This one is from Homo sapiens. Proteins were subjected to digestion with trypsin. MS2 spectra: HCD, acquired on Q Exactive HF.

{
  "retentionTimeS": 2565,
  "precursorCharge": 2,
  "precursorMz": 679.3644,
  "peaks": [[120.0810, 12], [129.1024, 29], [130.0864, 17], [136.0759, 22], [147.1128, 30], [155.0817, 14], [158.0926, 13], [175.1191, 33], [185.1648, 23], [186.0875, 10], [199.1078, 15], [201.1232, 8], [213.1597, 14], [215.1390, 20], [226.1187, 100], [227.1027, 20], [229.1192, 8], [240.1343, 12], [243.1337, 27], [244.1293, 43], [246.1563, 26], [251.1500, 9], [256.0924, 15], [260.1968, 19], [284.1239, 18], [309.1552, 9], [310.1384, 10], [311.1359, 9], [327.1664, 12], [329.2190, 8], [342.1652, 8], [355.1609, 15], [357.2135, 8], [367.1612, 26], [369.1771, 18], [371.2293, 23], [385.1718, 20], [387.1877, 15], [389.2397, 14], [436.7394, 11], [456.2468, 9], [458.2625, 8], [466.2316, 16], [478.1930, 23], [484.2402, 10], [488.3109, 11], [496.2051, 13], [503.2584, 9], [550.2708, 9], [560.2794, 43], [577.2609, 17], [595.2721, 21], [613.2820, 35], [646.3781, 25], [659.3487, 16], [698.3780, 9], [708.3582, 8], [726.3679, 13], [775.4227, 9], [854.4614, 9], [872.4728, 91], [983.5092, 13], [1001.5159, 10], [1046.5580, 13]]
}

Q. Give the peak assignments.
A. 147.1128 y1 +K, 260.1968 y2 +I, 389.2397 y3 +E, 488.3109 y4 +V, 646.3781 y6 +GT, 775.4227 y7 +E, 872.4728 y8 +P, 436.7394 y8²⁺, 1001.5159 y9 +E, 244.1293 b3 +GSV, 357.2135 b4 +L, 129.1024 y1-H2O, 130.0864 y1-NH3, 371.2293 y3-H2O, 854.4614 y8-H2O, 983.5092 y9-H2O, 226.1187 b3-H2O, 329.2190 a4, 284.1239 PEG internal, 385.1718 PEGT internal, 387.1877 EGTV internal, 484.2402 PEGTV internal, 613.2820 PEGTVE internal

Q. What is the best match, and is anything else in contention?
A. GSVLEPEGTVEIK [99%]